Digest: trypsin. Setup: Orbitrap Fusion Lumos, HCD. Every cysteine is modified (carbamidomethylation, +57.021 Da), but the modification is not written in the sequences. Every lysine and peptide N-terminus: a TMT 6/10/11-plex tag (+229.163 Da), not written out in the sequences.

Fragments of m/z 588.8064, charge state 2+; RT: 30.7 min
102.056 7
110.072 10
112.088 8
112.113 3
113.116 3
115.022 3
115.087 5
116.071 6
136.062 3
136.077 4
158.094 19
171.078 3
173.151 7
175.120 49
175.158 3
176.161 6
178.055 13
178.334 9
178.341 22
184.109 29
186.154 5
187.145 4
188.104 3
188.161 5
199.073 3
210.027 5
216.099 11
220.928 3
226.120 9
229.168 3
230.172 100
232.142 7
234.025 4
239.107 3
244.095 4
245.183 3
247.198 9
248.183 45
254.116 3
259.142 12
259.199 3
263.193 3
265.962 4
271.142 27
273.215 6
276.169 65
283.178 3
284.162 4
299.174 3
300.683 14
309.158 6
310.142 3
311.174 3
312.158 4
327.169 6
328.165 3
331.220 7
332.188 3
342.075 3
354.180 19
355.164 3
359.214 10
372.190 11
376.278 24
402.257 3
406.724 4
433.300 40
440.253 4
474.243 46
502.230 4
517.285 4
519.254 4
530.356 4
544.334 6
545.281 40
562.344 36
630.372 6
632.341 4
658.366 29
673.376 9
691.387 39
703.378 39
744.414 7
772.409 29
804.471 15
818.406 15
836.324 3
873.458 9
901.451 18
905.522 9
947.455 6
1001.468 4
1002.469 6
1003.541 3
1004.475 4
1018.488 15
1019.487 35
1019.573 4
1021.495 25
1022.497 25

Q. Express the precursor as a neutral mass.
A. That works out to 1175.598 Da: (m/z − 1.00728) × 2.

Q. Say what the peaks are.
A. 102.056 = Imm-E, 112.088 = Imm-R-NH3, 158.094 = y1-NH3, 175.120 = y1, 230.172 = whole tag, 259.142 = y2-NH3, 276.169 = y2, 299.174 = internal ALN, 331.220 = a1, 359.214 = b1, 474.243 = b2, 502.230 = y4-NH3, 517.285 = a3, 519.254 = y4, 545.281 = b3, 630.372 = a4, 632.341 = y5, 658.366 = b4, 703.378 = y6, 744.414 = a5, 772.409 = b5, 818.406 = y7, 873.458 = a6, 901.451 = b6

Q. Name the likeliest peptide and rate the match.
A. EDALNETR
ID confidence: very strong, 99%
Other contenders: -

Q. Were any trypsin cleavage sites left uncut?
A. No missed cleavages.